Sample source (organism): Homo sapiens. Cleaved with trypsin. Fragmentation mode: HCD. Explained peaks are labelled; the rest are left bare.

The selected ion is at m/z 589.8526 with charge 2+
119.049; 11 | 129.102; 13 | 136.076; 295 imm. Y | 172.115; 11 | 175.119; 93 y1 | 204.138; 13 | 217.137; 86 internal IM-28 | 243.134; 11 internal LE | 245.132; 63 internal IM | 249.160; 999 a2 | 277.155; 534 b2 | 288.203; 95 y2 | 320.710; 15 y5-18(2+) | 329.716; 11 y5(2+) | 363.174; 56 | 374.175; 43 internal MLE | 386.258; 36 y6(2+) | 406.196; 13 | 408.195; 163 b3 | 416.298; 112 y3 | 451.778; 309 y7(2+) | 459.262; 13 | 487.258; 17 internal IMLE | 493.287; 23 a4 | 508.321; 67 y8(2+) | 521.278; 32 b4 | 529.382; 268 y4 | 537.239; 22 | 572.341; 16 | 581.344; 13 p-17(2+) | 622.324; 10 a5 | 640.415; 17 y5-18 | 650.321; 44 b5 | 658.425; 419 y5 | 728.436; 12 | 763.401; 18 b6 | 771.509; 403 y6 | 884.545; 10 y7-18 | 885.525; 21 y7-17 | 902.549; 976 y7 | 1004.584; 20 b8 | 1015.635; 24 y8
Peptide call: YIMLEIKLR (firm)
Formula: C55H95N13O13S | Error: +1.1 ppm | Protein match: Rho GTPase-activating protein 22 (ARHGAP22, Q7Z5H3) | Residues: 649-657 | Species: Homo sapiens | Precursor neutral mass: 1177.691 Da | Stretches of unproven order: none